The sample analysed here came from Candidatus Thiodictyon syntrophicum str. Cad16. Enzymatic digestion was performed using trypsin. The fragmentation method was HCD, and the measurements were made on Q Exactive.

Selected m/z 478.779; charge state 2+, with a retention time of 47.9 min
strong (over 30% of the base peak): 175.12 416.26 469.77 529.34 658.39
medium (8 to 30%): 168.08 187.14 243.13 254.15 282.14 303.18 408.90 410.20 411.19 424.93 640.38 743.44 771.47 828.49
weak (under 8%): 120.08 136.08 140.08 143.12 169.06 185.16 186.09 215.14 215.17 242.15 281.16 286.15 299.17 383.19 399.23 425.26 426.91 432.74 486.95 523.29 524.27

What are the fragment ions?
- p-H2O^2+, 469.77
- y4, 529.34
- y3, 416.26
- y5, 658.39
- y1, 175.12
- y2, 303.18
- y6, 771.47
- b2-H2O, 168.08
- LE internal, 243.13
- b3-NH3, 282.14
- y5-H2O, 640.38
- y7, 828.49
- b4-NH3, 411.19
- b4-H2O, 410.20
- b3, 299.17
- y2-NH3, 286.15
- b5-NH3, 524.27
- LE-CO internal, 215.14
- b5-H2O, 523.29
- y3-NH3, 399.23
- LQ internal, 242.15
- b2, 186.09
- b3-H2O, 281.16
- b2-NH3, 169.06

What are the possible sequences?
QGLELLQR
Estimated probability: 99%
Runners-up: none found

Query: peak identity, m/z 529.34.
That peak, m/z 529.34, is y4: the last 4 residues (LLQR), charge 1+.